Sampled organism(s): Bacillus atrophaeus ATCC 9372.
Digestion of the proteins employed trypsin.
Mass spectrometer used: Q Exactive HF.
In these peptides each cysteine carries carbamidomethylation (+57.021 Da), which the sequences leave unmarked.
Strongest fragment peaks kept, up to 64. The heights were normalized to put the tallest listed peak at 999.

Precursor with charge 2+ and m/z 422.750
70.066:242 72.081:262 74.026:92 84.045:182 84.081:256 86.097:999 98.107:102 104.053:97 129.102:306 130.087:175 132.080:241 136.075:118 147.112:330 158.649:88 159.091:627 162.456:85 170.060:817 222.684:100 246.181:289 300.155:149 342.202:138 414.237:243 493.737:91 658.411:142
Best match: LADLWVK
Est. probability: 60%
Alternatives: IADLWVK (prob. 15%)
These differ only by I and L, which have the same mass.
Measured neutral mass: 843.485 Da
Ions assigned under the best match: immonium V at 72.081, immonium K-NH3 at 84.081, immonium L/I at 86.097, y1-H2O at 129.102, y1-NH3 at 130.087, y1 at 147.112, immonium W at 159.091, y2 at 246.181, b3 at 300.155, precursor-NH3++ at 414.237